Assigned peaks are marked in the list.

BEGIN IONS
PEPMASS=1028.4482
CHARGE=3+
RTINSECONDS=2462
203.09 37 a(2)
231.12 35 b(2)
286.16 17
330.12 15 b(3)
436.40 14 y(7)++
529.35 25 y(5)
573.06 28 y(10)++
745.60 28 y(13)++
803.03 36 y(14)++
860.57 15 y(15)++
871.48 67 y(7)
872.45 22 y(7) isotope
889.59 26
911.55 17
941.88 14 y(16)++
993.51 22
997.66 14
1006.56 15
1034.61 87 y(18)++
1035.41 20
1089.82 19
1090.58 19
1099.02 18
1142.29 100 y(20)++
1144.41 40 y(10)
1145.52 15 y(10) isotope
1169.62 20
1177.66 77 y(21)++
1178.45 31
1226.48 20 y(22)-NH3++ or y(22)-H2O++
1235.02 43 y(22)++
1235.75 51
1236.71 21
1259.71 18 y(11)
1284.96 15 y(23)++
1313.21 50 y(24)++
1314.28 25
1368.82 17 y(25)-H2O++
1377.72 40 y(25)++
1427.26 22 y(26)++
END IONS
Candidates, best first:
* MVVEGVDASQGQYDDDDDASDWRPAVSR | 0.99
Molecular formula: C127H191N37O51S
Calculated mass: 3082.3210 Da
Backbone bonds with an ion: 16 of 27
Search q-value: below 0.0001
Order taken from the database: M1-V2, S9-Q10, G11-Q12, A19-D21, W22-R23, P24-R28

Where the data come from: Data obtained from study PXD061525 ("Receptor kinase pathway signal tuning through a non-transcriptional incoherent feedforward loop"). In terms of species, the sample is from Arabidopsis thaliana. Recorded for this sample: treatment: CLE45 peptide; material: roots; dose: 20 nM; time: 3 h treatment; extract: anti-GFP immunoprecipitate, gel lane 15-250 kDa. Proteins were subjected to digestion with trypsin. Spectrometer: Orbitrap Fusion. MS2 resolution: low (0.5 m/z tolerance).